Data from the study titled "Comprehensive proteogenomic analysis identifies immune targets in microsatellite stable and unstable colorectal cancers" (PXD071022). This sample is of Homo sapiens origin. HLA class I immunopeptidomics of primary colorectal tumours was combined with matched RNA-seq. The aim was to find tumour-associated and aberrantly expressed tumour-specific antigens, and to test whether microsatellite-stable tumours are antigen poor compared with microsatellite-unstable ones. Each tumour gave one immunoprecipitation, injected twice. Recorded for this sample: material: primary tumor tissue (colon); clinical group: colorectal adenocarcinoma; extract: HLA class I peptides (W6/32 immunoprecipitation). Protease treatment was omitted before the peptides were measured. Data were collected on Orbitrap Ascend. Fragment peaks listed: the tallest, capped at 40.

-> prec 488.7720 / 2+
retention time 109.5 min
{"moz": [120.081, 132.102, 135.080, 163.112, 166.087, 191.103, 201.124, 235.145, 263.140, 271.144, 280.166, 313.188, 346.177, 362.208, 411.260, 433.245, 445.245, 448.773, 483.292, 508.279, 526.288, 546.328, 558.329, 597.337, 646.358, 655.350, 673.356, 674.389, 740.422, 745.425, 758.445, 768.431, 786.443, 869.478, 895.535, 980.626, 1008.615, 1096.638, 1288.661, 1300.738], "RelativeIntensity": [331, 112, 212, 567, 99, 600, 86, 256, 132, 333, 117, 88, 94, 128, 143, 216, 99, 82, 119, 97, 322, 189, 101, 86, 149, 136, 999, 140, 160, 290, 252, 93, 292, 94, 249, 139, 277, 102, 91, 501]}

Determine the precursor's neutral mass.
That works out to 975.529 Da: (m/z − 1.00728) × 2.

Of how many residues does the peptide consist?
Peptide length = 9 residues.

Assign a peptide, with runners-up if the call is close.
1. FPTVLDITA: 0.99

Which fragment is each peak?
673.356 is b6; 191.103 is y2; 120.081 is imm. F; 526.288 is internal PTVLD; 786.443 is b7; 758.445 is a7; 411.260 is internal PTVL; 655.350 is b6-H2O; 558.329 is b5; 445.245 is b4; 869.478 is b8-H2O; 346.177 is b3; 768.431 is b7-H2O
Likely interfering peptide: VYVAIQAVL (2+), giving 132.102 is y1; 263.140 is b2; 362.208 is b3; 433.245 is b4; 546.328 is b5; 674.389 is b6; 745.425 is b7